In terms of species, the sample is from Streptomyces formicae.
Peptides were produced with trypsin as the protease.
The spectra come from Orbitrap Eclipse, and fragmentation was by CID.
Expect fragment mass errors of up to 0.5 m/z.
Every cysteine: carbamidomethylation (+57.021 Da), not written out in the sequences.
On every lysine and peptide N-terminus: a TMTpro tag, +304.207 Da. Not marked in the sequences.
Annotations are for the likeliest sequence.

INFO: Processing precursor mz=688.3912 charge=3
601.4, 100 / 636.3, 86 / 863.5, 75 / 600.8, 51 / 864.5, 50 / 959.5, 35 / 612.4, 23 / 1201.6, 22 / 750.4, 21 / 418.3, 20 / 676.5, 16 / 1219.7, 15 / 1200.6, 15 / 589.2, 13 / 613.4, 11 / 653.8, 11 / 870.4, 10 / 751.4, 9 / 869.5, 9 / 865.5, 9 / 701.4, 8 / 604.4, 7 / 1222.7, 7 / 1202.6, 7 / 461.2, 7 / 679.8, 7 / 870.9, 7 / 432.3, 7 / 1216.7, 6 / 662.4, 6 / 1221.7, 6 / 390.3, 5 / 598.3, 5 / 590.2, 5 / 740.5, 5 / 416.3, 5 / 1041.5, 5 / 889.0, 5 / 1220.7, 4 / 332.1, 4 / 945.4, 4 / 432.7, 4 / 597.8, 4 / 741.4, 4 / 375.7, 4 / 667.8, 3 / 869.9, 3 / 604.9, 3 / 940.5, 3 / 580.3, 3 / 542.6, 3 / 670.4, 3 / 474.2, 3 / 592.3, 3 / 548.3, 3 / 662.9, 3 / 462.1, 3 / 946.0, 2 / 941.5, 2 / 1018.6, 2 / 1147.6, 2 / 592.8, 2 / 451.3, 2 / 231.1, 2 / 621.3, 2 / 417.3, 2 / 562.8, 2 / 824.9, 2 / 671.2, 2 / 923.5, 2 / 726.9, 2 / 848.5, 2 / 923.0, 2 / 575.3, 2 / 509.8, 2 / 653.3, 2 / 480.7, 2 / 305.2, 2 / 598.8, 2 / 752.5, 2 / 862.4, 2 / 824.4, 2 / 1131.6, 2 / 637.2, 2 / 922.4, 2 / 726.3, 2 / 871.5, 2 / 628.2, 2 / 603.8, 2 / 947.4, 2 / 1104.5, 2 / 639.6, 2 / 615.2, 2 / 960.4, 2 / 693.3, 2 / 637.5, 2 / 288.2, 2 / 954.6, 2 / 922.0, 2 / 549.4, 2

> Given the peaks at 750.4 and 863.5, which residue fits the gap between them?
The peaks are 113.1 apart, matching leucine or isoleucine (L/I) with residue mass 113.1.

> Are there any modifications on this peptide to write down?
No, none.

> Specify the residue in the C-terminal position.
Residue: arginine (R).

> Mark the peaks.
416.3 (y4), 612.4 (y6), 740.5 (y7), 869.5 (y8), 940.5 (y9), 1200.6 (y11), 600.8 (y11^2), 580.3 (b2), 750.4 (b4), 863.5 (b5), 597.8 (b8^2), 662.4 (b9^2), 923.5 (y9-NH3), 676.5 (b3-NH3), 589.2 (b8-H2O^2 or b8-NH3^2), 653.8 (b9-H2O^2 or b9-NH3^2), 613.4 (y6 isotope), 751.4 (b4 isotope), 864.5 (b5 isotope)

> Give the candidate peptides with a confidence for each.
QFLGIPYAEQPVGALR [99%]